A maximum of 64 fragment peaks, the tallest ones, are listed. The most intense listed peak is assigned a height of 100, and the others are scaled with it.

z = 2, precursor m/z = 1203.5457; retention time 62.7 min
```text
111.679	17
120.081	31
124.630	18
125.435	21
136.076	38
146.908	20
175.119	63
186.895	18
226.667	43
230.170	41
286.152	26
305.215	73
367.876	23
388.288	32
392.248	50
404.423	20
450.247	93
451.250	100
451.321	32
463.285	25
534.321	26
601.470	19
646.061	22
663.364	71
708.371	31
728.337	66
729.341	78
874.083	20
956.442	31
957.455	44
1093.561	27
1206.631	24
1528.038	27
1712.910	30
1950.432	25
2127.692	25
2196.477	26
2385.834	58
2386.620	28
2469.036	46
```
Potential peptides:
- [+304.2071]-SAAEMYGSSFDLDYDFQR [confident]
Mods: a TMTpro tag on the N-terminus; Molecular formula: C100[13C]7H153N23[15N]2O36S; Mass error: -1.6 ppm; Cleavages seen: 8 of 17; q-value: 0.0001; Source protein: Isoform C1 of Heterogeneous nuclear ribonucleoproteins C1/C2 (HNRNPC, P07910-2); Residues: 100-117; Observed mass: 2405.077 Da; Order not fixed by the main ion series: M5-D11, L12-D13, Y14-D15, F16-Q17
Marked peaks: 120.081 is immonium F, 136.076 is immonium Y, 175.119 is y1, 286.152 is y2-17, 305.215 is cleaved tag, 392.248 is b1, 450.247 is y3, 463.285 is b2, 534.321 is b3, 663.364 is b4, 728.337 is y5, 956.442 is y7

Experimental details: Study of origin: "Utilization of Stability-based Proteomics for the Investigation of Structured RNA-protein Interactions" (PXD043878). The sample is from Homo sapiens. Conditions of this sample: strain: LNCaP; material: nuclear lysate. Digestion of the proteins employed trypsin. Instrument = Orbitrap Exploris 480; fragmentation = HCD.